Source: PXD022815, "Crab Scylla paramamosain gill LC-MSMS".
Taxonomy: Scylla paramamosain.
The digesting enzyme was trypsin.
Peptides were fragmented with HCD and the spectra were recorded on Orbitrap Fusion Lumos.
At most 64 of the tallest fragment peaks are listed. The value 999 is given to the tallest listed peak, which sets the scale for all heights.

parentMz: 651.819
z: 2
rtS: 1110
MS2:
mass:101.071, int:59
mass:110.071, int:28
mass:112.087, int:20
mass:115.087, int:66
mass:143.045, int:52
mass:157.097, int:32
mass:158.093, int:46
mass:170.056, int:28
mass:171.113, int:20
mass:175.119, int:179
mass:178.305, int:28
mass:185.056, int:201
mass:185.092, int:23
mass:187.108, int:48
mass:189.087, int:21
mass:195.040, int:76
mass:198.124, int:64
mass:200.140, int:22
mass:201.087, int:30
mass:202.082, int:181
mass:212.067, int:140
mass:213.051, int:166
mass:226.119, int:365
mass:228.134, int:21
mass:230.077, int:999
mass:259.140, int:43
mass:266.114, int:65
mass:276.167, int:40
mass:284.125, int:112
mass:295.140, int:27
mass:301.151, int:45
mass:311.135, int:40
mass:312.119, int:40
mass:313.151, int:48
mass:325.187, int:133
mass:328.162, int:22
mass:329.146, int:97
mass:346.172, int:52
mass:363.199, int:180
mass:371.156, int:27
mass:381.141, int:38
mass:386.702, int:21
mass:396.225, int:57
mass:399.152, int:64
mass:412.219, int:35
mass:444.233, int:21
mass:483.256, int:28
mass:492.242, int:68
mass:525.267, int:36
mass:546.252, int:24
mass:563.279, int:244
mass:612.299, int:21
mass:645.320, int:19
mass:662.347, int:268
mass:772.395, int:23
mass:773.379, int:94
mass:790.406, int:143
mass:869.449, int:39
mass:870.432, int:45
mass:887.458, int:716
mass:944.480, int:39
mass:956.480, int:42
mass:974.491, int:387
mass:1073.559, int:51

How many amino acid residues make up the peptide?
It contains 12 residues.

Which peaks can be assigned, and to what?
175.119 y1; 276.167 y2; 363.199 y3; 492.242 y4; 563.279 y5; 662.347 y6; 790.406 y7; 887.458 y8; 444.233 y8++; 974.491 y9; 1073.559 y10; 230.077 b2; 329.146 b3; 158.093 y1-NH3; 259.140 y2-NH3; 346.172 y3-NH3; 546.252 y5-NH3; 645.320 y6-NH3; 772.395 y7-H2O; 773.379 y7-NH3; 386.702 y7-H2O++; 869.449 y8-H2O; 870.432 y8-NH3; 956.480 y9-H2O; 212.067 b2-H2O; 213.051 b2-NH3; 311.135 b3-H2O; 312.119 b3-NH3; 399.152 b4-NH3; 202.082 a2; 301.151 a3; 157.097 int. SP-CO; 171.113 int. VA; 185.092 int. SP; 187.108 int. VS; 189.087 int. ST; 198.124 int. PQ-CO; 200.140 int. QV-CO; 201.087 int. AE; 226.119 int. PQ; 228.134 int. QV; 295.140 int. SPQ-H2O; 313.151 int. SPQ; 325.187 int. PQV; 396.225 int. PQVA; 412.219 int. VSPQ; 525.267 int. PQVAE; 612.299 int. PQVAES; 101.071 Q immonium; 112.087 R-NH3 immonium

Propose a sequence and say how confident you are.
DNVSPQVAESTR
Match confidence: very strong
Alternatives: none found

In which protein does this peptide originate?
Triosephosphate isomerase (A0A1L5YRA2), residues 194 to 205 (not unique: other genes encoding it, 1).

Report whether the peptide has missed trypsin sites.
Count: 0.